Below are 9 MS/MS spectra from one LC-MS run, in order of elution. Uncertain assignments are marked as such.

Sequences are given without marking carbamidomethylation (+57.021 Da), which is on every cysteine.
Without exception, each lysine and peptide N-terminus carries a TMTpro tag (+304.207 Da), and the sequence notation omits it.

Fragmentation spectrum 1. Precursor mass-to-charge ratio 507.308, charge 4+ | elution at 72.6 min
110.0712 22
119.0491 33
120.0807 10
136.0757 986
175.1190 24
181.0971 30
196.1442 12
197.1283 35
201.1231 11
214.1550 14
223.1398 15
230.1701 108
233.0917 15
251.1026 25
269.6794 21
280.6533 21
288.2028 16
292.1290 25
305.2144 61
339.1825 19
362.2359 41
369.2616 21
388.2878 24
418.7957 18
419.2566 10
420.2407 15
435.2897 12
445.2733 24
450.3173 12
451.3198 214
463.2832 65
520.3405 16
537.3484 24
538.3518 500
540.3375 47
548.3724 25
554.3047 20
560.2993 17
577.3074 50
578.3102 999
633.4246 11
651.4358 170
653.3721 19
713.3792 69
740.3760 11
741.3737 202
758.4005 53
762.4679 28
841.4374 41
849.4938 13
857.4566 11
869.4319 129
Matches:
  KVQDPPVVHELR as its M+1 isotope | 90%
Modifications: only the fixed ones
Theoretical neutral mass: 2024.2028 Da
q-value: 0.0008
Observed mass: 2025.203 Da (M+1 peak)
Residues whose order the peaks leave open: Q3-D4, P6-V7, H9-E10
Assigned peaks: 110.0712 (imm H) | 175.1190 (y1) | 288.2028 (y2) | 305.2144 (tag ion) | 369.2616 (b1++) | 418.7957 (b2++) | 540.3375 (b4++) | 554.3047 (y4) | 653.3721 (y5) | 849.4938 (y7)

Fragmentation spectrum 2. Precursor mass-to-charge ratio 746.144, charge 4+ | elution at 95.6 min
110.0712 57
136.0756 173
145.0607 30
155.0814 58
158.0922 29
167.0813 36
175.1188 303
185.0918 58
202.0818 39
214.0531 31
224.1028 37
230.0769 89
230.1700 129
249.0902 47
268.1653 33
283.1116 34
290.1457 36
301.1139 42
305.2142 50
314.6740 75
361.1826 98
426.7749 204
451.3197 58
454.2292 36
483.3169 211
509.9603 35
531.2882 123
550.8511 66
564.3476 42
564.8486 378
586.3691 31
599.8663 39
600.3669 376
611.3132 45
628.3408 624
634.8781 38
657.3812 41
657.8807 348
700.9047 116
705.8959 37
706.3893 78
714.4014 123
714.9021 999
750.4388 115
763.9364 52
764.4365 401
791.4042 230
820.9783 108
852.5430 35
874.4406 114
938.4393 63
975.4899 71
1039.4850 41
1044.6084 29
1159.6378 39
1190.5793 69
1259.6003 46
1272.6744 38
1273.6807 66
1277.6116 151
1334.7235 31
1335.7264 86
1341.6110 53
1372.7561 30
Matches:
  KDLYAN[Deamidated]NVLSGGTTM[Oxidation]YPGIADR | 80%
  KDLYANN[Deamidated]VLSGGTTM[Oxidation]YPGIADR | 20%
Observed mass: 2980.547 Da
Assigned peaks for the first candidate: 136.0756 (imm Y) | 145.0607 (int. SG) | 155.0814 (int. PG) | 158.0922 (y1-NH3) | 175.1188 (y1) | 202.0818 (int. SGG) | 230.0769 (int. N[Deamidated]N) | 249.0902 (int. TM[Oxidation]) | 268.1653 (int. PGI) | 290.1457 (y2) | 301.1139 (int. AN[Deamidated]N) | 305.2142 (tag ion) | 314.6740 (y6++) | 361.1826 (y3) | 426.7749 (b2++) | 454.2292 (int. PGIAD) | 483.3169 (b3++) | 531.2882 (y5) | 564.8486 (b4++) | 600.3669 (b5++) | 611.3132 (y6-NH3) | 628.3408 (y6) | 657.8807 (b6++) | 705.8959 (b7-H2O++) | 706.3893 (b7-NH3++) | 714.9021 (b7++) | 764.4365 (b8++) | 791.4042 (y7) | 820.9783 (b9++) | 852.5430 (b2) | 874.4406 (y8-CH4SO) | 938.4393 (y8) | 975.4899 (y9-CH4SO) | 1039.4850 (y9) | 1190.5793 (y12-CH4SO) | 1277.6116 (y13-CH4SO) | 1341.6110 (y13)

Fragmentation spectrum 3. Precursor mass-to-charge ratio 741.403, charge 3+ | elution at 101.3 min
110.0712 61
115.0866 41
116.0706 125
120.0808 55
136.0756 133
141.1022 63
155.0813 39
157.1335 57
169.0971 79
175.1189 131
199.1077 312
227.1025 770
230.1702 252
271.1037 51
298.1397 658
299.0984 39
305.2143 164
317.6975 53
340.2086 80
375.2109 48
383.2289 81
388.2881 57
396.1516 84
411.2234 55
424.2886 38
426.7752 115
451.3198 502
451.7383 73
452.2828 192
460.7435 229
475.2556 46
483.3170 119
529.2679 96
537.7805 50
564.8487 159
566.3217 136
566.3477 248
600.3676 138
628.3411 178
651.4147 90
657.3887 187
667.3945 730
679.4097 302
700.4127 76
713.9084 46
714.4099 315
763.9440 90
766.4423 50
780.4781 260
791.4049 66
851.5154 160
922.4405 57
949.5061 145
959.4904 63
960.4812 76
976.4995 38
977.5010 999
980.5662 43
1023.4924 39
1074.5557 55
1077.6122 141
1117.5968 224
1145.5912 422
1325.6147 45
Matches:
  FNISN[Ammonia-loss]GGPAPEAITDK | 75%
Observed mass: 2221.187 Da
Assigned peaks: 120.0808 (imm F) | 141.1022 (int. PA-CO) | 155.0813 (int. GP) | 169.0971 (int. PA) | 199.1077 (int. PE-CO) | 227.1025 (int. PE) | 298.1397 (int. ISN[Ammonia-loss]) | 299.0984 (int. SN[Ammonia-loss]GG) | 305.2143 (tag ion) | 411.2234 (int. PEAI) | 424.2886 (a1) | 451.3198 (y1) | 452.2828 (b1) | 566.3217 (b2) | 566.3477 (y2) | 651.4147 (a3) | 667.3945 (y3) | 679.4097 (b3) | 766.4423 (b4) | 780.4781 (y4) | 851.5154 (y5) | 949.5061 (a7) | 959.4904 (b7-H2O) | 960.4812 (b7-NH3) | 977.5010 (b7) | 980.5662 (y6) | 1074.5557 (b8) | 1077.6122 (y7) | 1117.5968 (a9) | 1145.5912 (b9)

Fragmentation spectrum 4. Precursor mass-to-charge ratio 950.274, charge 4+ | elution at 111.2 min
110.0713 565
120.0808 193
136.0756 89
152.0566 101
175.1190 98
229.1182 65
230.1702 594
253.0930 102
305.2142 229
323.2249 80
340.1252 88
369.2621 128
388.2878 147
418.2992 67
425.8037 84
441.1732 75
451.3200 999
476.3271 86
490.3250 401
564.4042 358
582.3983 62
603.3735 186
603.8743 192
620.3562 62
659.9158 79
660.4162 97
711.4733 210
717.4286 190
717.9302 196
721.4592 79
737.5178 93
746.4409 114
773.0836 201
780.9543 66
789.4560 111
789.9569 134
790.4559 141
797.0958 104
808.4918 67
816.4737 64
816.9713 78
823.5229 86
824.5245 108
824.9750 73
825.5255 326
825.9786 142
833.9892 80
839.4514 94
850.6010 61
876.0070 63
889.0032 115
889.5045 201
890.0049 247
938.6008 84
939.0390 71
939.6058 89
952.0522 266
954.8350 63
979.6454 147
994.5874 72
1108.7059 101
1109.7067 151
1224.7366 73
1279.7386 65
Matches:
  KIEPELDGSAQVTSHDASTN[Deamidated]GLINFIK | 98%
Modifications: deamidation on N20
Theoretical neutral mass: 3797.0669 Da
Observed mass: 3797.067 Da
Residues whose order the peaks leave open: P4-E5, G8-S9, V12-N20, G21-L22, I23-N24
Assigned peaks: 110.0713 (imm H) | 120.0808 (imm F) | 229.1182 (int. LD) | 253.0930 (int. HD) | 305.2142 (tag ion) | 340.1252 (int. SHD) | 369.2621 (b1++) | 425.8037 (b2++) | 441.1732 (int. TSHD) | 451.3200 (y1) | 490.3250 (b3++) | 564.4042 (y2) | 603.3735 (b5++) | 603.8743 (b5++ iso1) | 659.9158 (b6++) | 660.4162 (b6++ iso1) | 711.4733 (y3) | 717.4286 (b7++) | 717.9302 (b7++ iso1) | 737.5178 (b1) | 789.4560 (b9++) | 789.9569 (b9++ iso1) | 790.4559 (b9++ iso2) | 808.4918 (y4-NH3) | 824.9750 (b10++) | 850.6010 (b2) | 889.0032 (b11++) | 889.5045 (b11++ iso1) | 890.0049 (b11++ iso2) | 938.6008 (y5) | 939.6058 (y5 iso1) | 979.6454 (b3) | 1108.7059 (y7)

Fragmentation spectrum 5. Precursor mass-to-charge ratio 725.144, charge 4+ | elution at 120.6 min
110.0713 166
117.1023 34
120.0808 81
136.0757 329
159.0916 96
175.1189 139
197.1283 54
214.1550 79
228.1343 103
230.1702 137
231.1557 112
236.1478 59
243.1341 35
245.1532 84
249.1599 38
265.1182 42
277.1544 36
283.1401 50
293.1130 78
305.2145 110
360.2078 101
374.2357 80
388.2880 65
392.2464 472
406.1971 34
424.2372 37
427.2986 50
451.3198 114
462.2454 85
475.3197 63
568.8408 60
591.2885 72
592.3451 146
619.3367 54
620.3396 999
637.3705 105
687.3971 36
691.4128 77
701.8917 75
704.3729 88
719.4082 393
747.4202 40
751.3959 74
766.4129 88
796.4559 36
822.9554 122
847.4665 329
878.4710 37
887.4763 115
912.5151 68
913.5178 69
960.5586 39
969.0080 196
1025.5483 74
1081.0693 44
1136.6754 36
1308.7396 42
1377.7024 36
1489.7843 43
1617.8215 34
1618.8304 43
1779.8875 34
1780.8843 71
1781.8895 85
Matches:
  SPMVQIYELEEHKIETWR as its M+1 isotope | 99%
Modifications: only the fixed ones
Theoretical neutral mass: 2895.5450 Da
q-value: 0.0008
Observed mass: 2896.547 Da (M+1 peak)
Residues whose order the peaks leave open: P2-M3, T16-W17
Assigned peaks: 110.0713 (imm H) | 136.0757 (imm Y) | 159.0916 (imm W) | 175.1189 (y1) | 228.1343 (int. VQ) | 243.1341 (int. EL) | 249.1599 (int. IY-CO) | 265.1182 (int. YE-CO) | 277.1544 (int. IY) | 293.1130 (int. YE) | 305.2145 (tag ion) | 392.2464 (b1) | 406.1971 (int. IYE) | 462.2454 (y3) | 568.8408 (y6++) | 591.2885 (y4) | 592.3451 (a3) | 620.3396 (b3) | 637.3705 (y7++) | 691.4128 (a4) | 701.8917 (y8++) | 704.3729 (y5) | 719.4082 (b4) | 766.4129 (y9++) | 822.9554 (y10++) | 847.4665 (b5) | 878.4710 (y11-H2O++) | 887.4763 (y11++) | 960.5586 (b6) | 969.0080 (y12++) | 1025.5483 (y13++) | 1081.0693 (y14-NH3++) | 1136.6754 (y6)

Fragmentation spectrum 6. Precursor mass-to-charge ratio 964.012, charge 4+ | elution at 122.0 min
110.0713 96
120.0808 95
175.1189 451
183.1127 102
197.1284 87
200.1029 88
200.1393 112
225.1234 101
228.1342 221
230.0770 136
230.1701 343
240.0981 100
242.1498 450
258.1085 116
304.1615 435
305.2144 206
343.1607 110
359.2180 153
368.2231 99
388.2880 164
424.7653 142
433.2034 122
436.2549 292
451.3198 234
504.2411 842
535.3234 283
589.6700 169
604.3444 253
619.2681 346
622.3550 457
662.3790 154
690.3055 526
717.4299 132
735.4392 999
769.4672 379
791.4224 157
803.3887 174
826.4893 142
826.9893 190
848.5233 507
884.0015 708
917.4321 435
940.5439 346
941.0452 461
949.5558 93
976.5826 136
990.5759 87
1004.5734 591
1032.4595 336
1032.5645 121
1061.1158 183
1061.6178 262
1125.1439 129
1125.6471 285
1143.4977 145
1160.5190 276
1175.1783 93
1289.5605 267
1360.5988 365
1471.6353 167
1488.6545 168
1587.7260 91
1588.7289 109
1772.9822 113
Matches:
  M[Oxidation]VSLLQEKNDLQLQVQAEQDNLADAEER as its M+1 isotope | 80%
  M[Oxidation]VSLLQEKN[Deamidated]DLQLQVQAEQDNLADAEER | 5%
Observed mass: 3852.019 Da (M+1 peak)
Assigned peaks for the first candidate: 175.1189 (y1) | 258.1085 (int. ADA) | 304.1615 (y2) | 305.2144 (tag ion) | 343.1607 (int. NDL) | 433.2034 (y3) | 504.2411 (y4) | 619.2681 (y5) | 662.3790 (int. KND) | 690.3055 (y6) | 791.4224 (int. EKND) | 803.3887 (y7) | 917.4321 (y8) | 1032.4595 (y9) | 1143.4977 (y10-NH3) | 1160.5190 (y10) | 1289.5605 (y11) | 1360.5988 (y12) | 1471.6353 (y13-NH3) | 1488.6545 (y13) | 1587.7260 (y14) | 1588.7289 (y14 iso1)

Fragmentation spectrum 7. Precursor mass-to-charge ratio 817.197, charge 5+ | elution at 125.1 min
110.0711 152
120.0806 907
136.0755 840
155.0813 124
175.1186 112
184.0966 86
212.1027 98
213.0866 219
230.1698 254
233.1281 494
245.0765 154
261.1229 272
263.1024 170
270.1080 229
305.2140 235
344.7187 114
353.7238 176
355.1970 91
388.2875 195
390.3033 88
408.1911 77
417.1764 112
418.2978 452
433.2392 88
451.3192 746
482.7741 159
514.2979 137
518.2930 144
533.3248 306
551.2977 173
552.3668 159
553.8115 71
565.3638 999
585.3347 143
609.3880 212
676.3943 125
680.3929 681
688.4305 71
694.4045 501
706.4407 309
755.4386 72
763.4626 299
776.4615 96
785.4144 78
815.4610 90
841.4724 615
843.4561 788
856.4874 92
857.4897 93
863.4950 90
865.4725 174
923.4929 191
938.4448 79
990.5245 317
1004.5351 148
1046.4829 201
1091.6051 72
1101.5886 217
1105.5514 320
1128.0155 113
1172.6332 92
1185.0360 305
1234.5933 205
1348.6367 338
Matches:
  LFPNSLDQTDMHGDSEYNIM[Oxidation]FGPDICGPGTK as its M+1 isotope | 65%
  LFPNSLDQTDMHGDSEYNIMFGP[Oxidation]DICGPGTK as its M+1 isotope | 25%
Observed mass: 4080.949 Da (M+1 peak)
Assigned peaks for the first candidate: 110.0711 (imm H) | 120.0806 (imm F) | 136.0755 (imm Y) | 155.0813 (int. GP) | 212.1027 (int. PN) | 213.0866 (int. PD) | 270.1080 (int. GPD) | 305.2140 (tag ion) | 344.7187 (y4-H2O++) | 353.7238 (y4++) | 390.3033 (a1) | 417.1764 (int. FGPD) | 418.2978 (b1) | 451.3192 (y1) | 552.3668 (y2) | 565.3638 (b2) | 609.3880 (y3) | 688.4305 (y4-H2O) | 706.4407 (y4) | 763.4626 (y5) | 776.4615 (b4) | 863.4950 (b5) | 923.4929 (y6) | 938.4448 (b14++) | 1046.4829 (b16++) | 1091.6051 (b7) | 1128.0155 (b17++) | 1185.0360 (b18++)

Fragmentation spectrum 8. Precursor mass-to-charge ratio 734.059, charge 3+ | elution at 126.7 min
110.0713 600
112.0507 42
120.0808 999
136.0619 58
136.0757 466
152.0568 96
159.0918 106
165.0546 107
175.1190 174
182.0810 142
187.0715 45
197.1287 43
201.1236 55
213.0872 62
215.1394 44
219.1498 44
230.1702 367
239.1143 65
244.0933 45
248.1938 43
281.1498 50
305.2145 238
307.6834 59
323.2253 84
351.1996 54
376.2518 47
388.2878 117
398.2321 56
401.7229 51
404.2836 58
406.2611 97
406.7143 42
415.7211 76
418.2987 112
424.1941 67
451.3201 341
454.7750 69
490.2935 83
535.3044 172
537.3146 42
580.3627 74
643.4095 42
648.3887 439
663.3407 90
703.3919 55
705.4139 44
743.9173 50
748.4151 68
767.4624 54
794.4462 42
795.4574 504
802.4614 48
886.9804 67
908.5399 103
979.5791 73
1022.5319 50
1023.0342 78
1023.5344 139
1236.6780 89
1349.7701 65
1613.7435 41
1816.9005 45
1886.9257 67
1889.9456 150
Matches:
  TELFIAAEGIHTGQFVY | 99%
Modifications: only the fixed ones
Theoretical neutral mass: 2199.1537 Da
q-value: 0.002
Observed mass: 2199.155 Da
Termini: one end was not made by the enzyme
Residues whose order the peaks leave open: A7-G9, G13-Q14
Assigned peaks: 110.0713 (imm H) | 120.0808 (imm F) | 136.0757 (imm Y) | 182.0810 (y1) | 187.0715 (int. EG) | 239.1143 (int. HT) | 281.1498 (y2) | 305.2145 (tag ion) | 406.2611 (b1) | 424.1941 (int. HTGQ) | 535.3044 (b2) | 648.3887 (b3) | 743.9173 (b11++) | 767.4624 (a4) | 794.4462 (b12++) | 795.4574 (b4) | 886.9804 (b14++) | 908.5399 (b5) | 979.5791 (b6) | 1236.6780 (b9) | 1349.7701 (b10)

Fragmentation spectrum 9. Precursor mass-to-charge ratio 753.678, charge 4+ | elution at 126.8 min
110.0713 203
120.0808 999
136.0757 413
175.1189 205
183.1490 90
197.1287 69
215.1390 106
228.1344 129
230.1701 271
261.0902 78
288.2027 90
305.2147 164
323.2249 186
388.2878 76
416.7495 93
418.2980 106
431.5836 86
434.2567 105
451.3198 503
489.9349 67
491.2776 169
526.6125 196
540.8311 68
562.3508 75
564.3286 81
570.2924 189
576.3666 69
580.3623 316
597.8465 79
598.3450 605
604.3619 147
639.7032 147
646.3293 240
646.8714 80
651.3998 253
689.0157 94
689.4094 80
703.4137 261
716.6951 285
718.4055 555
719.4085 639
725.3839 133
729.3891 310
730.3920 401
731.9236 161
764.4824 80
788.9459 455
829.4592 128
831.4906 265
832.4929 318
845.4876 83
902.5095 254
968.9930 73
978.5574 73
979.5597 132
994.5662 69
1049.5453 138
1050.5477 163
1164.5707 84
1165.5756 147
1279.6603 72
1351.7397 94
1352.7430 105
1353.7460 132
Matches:
  LN[Deamidated]KDDPIGNINLAMEIAEK | 95%
Modifications: deamidation on N2
Theoretical neutral mass: 3010.6831 Da
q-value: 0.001
Observed mass: 3010.683 Da
Residues whose order the peaks leave open: N2-D4, L12-A13, M14-E15
Assigned peaks: 305.2147 (tag ion) | 418.2980 (b1) | 451.3198 (y1) | 540.8311 (b4++) | 562.3508 (y2-H2O) | 580.3623 (y2) | 598.3450 (b5++) | 646.8714 (b6++) | 651.3998 (y3) | 703.4137 (b7++) | 718.4055 (y10++) | 731.9236 (b8++) | 764.4824 (y4) | 788.9459 (b9++) | 845.4876 (b10++) | 902.5095 (b11++) | 994.5662 (b13++)

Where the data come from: The origin of the sample is Homo sapiens. Peptides were produced with trypsin as the protease. Mass spectrometer Orbitrap Exploris 480, fragmentation HCD.